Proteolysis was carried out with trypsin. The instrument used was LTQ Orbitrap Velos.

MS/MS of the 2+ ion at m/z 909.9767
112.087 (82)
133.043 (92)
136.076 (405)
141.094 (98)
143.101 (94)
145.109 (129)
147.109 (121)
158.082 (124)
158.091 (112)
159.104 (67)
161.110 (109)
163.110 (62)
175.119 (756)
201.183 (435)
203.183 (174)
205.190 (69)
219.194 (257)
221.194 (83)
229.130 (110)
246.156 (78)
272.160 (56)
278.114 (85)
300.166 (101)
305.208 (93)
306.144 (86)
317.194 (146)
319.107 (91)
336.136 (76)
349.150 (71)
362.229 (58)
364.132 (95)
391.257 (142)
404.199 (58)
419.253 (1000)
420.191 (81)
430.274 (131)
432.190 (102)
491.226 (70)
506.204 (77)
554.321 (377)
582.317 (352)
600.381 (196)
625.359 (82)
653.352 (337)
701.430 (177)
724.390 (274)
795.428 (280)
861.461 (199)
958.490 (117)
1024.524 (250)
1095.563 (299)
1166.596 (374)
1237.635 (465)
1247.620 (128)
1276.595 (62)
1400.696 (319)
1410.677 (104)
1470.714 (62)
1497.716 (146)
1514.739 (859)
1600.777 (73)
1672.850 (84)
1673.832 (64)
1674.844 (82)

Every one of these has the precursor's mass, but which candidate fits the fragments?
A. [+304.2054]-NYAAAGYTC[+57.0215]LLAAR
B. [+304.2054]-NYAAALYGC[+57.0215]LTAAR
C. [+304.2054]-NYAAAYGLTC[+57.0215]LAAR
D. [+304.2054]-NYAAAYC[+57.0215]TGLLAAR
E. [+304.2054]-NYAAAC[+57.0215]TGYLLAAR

[+304.2054]-NYAAAYC[+57.0215]TGLLAAR (D).

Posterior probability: 99%
Peak labels:
112.087  imm(R-17)
133.043  imm(C(cam))
136.076  imm(Y)
158.091  y1-17
175.119  y1
229.130  y2-17
246.156  y2
272.160  int(TGL)
300.166  y3-17
306.144  int(YAA)
317.194  y3
319.107  int(C[+57.0215]TG)
391.257  a1
419.253  b1
430.274  y4
432.190  int(C[+57.0215]TGL)
554.321  a2
582.317  b2
600.381  y6
625.359  a3
653.352  b3
701.430  y7
724.390  b4
795.428  b5
861.461  y8
958.490  b6
1024.524  y9
1095.563  y10
1166.596  y11
1237.635  y12
1276.595  b9
1400.696  y13